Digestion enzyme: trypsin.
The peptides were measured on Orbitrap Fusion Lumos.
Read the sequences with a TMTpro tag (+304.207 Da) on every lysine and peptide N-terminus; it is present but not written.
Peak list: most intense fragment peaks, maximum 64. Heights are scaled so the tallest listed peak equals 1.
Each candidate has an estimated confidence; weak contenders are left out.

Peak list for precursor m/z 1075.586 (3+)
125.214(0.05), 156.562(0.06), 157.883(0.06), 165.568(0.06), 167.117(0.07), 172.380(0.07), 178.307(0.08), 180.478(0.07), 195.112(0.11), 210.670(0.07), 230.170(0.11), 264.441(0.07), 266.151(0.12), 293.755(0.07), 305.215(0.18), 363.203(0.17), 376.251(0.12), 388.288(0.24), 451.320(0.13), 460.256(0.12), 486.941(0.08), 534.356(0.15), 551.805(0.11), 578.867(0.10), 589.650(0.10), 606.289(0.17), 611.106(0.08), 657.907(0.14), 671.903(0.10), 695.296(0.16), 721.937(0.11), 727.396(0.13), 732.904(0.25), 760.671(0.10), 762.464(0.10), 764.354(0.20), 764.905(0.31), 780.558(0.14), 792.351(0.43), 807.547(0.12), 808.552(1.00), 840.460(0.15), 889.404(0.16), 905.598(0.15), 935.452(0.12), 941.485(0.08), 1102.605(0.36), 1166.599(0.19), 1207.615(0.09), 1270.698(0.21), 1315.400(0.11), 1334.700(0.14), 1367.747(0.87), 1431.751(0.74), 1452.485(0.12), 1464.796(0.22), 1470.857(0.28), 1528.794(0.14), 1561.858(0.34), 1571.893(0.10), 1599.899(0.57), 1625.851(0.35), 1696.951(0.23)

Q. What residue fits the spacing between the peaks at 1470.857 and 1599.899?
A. The peaks are 129.042 apart, matching glutamate (E) with residue mass 129.043.

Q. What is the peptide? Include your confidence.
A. AKPPPGGEQEPPPPAPQDVEM[Oxidation]K (firm)

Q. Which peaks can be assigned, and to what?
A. {"808.55": "b2", "1367.75": "y10-CH4SO", "1431.75": "y10", "1599.90": "b10", "1102.61": "y7-CH4SO", "1625.85": "y12", "1561.86": "y12-CH4SO", "764.91": "y11^2", "1470.86": "b9", "732.90": "y11-CH4SO^2", "1696.95": "b11", "1464.80": "y11-CH4SO", "1270.70": "y9-CH4SO", "1166.60": "y7", "305.22": "whole tag", "363.20": "PPPA internal", "606.29": "PPAPQD internal", "840.46": "b11-NH3^2", "534.36": "y2-CH4SO", "905.60": "b3", "780.56": "a2", "1334.70": "y9", "1528.79": "y11", "727.40": "y3", "451.32": "y1", "460.26": "PPPPA internal", "376.25": "b1", "266.15": "PPA internal", "195.11": "PP internal", "578.87": "b6^2", "671.90": "b8^2", "762.46": "y4-CH4SO", "1571.89": "a10", "941.49": "y5", "167.12": "PP-CO internal"}